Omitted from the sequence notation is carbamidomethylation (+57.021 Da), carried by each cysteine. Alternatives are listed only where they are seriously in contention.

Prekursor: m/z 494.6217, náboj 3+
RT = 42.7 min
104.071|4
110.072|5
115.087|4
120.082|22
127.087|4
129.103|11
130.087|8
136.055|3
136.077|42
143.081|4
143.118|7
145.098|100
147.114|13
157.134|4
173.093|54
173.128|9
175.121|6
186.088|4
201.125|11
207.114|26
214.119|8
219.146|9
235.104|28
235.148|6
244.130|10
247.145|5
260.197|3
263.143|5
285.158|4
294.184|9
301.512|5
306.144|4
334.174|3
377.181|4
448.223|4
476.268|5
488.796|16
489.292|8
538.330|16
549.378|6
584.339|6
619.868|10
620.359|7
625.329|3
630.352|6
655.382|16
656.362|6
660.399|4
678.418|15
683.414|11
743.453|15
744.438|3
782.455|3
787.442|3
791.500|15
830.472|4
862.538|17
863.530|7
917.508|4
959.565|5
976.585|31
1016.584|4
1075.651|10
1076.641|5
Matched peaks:
ion	m/z
y1 +K	147.114
y2 +F	294.184
y4 +K(me2)V	549.378
y5 +E	678.418
y6 +I	791.500
y7 +A	862.538
y8 +N	976.585
y8++	488.796
y9 +V	1075.651
y9++	538.330
y10++ +Y	619.868
y11++ +A	655.382
b2 +TA	173.093
b3 +A	244.130
y1-H2O	129.103
y1-NH3	130.087
y5-H2O	660.399
y8-NH3	959.565
a2	145.098
internal-AA-CO	115.087
internal-AA	143.081
internal-NA	186.088
internal-VN	214.119
internal-VF	247.145
internal-VNA	285.158
internal-AAY	306.144
internal-YVN	377.181
internal-AYVN	448.223
imm. F	120.082
imm. Y	136.077
Possible identities:
#1 TAAYVNAIEK(me2)VFK (prob. 90%)
PTMs: dimethylation on K10
Theoretical neutral mass: 1480.8290 Da
Precursor mass error: +9.6 ppm
Matched intensity: 66%
Cleavages seen: 10 of 12
Order not shown by the fragments: T1-A2, K10-V11

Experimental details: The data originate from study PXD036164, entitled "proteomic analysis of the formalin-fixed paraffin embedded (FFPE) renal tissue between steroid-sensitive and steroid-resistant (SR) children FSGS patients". Sample origin: Homo sapiens. Experimental condition: material: kidney biopsy, formalin-fixed paraffin-embedded; clinical group: focal segmental glomerulosclerosis (children). Proteins were subjected to digestion with trypsin. Precursors were fragmented using HCD; instrument: Q Exactive HF.